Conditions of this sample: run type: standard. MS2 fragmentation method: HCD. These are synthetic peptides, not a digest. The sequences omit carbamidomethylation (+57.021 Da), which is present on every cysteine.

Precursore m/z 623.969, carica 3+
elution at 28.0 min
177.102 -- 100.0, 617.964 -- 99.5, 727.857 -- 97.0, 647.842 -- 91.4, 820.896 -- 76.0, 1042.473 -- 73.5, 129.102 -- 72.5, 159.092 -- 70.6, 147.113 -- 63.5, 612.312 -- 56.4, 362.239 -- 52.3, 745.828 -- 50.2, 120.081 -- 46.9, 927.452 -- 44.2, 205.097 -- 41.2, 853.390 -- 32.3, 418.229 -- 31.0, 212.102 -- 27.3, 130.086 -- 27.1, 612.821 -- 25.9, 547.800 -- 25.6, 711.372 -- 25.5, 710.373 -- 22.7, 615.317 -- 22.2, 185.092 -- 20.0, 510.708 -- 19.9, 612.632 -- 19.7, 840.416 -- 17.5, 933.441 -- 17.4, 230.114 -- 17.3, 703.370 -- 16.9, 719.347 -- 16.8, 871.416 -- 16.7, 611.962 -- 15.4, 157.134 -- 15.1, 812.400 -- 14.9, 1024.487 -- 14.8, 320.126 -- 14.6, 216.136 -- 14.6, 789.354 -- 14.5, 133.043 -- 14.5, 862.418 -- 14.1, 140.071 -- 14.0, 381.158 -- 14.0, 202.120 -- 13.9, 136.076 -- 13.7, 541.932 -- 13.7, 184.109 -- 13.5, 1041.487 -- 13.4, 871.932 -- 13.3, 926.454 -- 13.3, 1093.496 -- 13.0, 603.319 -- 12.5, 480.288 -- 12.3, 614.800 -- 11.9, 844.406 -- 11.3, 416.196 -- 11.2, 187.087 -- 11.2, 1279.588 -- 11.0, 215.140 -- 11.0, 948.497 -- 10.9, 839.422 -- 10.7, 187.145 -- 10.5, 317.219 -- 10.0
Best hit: QTWCAEANRIYDSKK - 0.99
PTMs: only the fixed ones
Bonds covered: 7 of 14
Precursor neutral mass: 1868.885 Da
Assigned peaks:
mz,ion
129.102,y1-H2O
130.086,y1-NH3
133.043,imm(C(cam))
136.076,imm(Y)
147.113,y1
159.092,imm(W)
202.120,a2
212.102,b2-H2O
216.136,internal SK
230.114,b2
362.239,y3
416.196,b3
547.800,y9^2
603.319,y10-H2O^2
617.964,p-H2O^3
647.842,y11^2
719.347,y12-NH3^2
727.857,y12^2
745.828,b12-H2O^2
789.354,b13-H2O^2
820.896,y13^2
853.390,b14-H2O^2
862.418,y14-H2O^2
871.416,y14^2